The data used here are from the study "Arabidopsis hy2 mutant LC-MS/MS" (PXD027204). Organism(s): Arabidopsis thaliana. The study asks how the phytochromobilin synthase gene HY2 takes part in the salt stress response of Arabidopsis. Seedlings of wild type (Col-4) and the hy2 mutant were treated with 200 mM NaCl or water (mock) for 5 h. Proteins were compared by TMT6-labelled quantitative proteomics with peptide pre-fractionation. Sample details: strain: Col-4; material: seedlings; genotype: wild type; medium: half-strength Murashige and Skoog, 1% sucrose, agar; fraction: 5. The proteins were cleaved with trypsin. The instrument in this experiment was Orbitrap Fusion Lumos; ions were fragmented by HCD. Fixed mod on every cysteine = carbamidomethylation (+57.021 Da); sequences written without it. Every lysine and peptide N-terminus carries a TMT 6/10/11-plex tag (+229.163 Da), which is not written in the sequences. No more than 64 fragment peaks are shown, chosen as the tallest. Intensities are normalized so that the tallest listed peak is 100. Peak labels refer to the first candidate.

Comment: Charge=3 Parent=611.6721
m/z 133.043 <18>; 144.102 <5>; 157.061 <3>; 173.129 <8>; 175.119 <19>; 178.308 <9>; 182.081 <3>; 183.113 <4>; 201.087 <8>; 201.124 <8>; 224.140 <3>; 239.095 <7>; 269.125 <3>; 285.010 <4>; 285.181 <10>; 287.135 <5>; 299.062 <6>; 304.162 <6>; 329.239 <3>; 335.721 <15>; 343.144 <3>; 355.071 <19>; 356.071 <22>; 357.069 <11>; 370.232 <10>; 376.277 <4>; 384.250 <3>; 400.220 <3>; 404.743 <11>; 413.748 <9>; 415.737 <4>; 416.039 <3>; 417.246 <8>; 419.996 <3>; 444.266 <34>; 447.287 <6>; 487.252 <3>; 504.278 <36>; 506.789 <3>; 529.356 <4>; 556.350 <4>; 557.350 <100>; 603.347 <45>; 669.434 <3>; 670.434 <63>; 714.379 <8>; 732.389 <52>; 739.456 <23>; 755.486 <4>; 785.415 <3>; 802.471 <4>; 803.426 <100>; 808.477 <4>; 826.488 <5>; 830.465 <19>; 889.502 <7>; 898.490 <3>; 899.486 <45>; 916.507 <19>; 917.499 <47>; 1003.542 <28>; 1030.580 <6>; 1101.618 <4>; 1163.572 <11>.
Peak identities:
mz,ion
175.119,y1 +R
304.162,y2 +E
417.246,y3 +L
504.278,y4 +S
603.347,y5 +V
732.389,y6 +E
803.426,y7 +A
916.507,y8 +L
1003.542,y9 +S
1163.572,y10 +C
329.239,b1 +V
444.266,b2 +D
557.350,b3 +I
670.434,b4 +L
830.465,b5 +C
917.499,b6 +S
1030.580,b7 +L
1101.618,b8 +A
287.135,y2-NH3
400.220,y3-NH3
487.252,y4-NH3
714.379,y6-H2O
785.415,y7-H2O
899.486,b6-H2O
529.356,a3
802.471,a5
889.502,a6
173.129,int(SL-CO)
183.113,int(SL-H2O)
201.087,int(AE)
201.124,int(SL)
133.043,C(cam) immonium
Match: VDILCSLAEVSLER [99%]
Mods: only the fixed ones
Elemental formula: C76[13C]4H138N19[15N]O26S
Calculated monoisotopic mass: 1831.9916 Da
Intensity explained: 76%
Backbone bonds with an ion: 13 of 13
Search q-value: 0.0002
Observed mass: 1831.994 Da